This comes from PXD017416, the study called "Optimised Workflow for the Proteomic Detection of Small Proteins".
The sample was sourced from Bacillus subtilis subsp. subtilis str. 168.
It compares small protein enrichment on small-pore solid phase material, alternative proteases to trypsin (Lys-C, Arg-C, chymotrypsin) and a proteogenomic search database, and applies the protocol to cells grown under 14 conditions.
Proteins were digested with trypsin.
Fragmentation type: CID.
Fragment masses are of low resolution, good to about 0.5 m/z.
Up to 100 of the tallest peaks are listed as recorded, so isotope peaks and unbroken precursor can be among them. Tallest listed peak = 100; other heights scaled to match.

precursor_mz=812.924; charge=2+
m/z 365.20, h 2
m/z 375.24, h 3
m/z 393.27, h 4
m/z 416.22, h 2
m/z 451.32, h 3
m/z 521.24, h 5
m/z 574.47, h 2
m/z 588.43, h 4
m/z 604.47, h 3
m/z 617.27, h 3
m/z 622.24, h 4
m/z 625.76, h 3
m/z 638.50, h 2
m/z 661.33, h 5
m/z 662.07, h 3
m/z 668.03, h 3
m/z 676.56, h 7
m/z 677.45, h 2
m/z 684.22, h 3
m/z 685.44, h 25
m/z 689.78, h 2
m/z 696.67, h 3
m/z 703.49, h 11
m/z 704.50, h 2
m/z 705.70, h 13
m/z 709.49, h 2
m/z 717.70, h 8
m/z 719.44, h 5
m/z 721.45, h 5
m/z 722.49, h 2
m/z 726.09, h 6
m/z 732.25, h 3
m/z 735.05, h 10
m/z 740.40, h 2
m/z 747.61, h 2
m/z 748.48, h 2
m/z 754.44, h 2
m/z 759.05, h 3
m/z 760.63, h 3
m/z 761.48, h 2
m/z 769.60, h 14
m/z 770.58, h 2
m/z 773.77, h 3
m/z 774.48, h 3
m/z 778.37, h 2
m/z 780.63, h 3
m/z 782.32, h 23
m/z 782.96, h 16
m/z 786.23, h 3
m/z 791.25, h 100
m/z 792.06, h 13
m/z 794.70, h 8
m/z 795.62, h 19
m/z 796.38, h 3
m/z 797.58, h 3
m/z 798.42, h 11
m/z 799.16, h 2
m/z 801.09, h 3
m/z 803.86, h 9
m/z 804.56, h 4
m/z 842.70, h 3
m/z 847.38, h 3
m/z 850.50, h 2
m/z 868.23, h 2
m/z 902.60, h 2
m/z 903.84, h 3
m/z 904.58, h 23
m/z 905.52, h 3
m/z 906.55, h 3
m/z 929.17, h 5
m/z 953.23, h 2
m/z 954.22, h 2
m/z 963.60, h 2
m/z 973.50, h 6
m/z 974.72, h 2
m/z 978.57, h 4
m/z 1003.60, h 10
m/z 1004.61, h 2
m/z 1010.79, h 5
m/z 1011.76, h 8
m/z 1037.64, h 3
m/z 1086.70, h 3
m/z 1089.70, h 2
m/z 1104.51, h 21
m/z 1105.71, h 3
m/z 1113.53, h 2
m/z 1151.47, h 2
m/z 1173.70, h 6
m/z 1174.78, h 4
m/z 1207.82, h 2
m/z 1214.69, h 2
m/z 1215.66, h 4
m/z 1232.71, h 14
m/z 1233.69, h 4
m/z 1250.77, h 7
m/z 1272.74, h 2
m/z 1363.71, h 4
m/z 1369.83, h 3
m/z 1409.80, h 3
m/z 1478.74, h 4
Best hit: (carb)-LVHQTVGQMNVIDK - highly likely
Formula: C69H117N21O22S
Monoisotopic mass: 1623.8403 Da
Intensity explained: 31%
Backbone bonds with an ion: 11 of 13
From protein: Methyl-accepting chemotaxis protein McpA (mcpA, P39214)
Protein's organism: Bacillus subtilis
Stretches of unproven order: G7-Q8, N10-V11
Fragment assignments:
393.27: b3
588.43: y5
604.47: b5-18
685.44: y12^2+
703.49: b6-18
719.44: y6
721.45: b6
722.49: b6 iso1
735.05: y13^2+
803.86: prec-18^2+
904.58: y8
905.52: y8 iso1
906.55: b8
1003.60: y9
1004.61: y9 iso1
1037.64: b9
1086.70: y10-18
1104.51: y10
1105.71: y10 iso1
1214.69: y11-18
1215.66: y11-17
1232.71: y11
1250.77: b11
1363.71: b12
1369.83: y12
1478.74: b13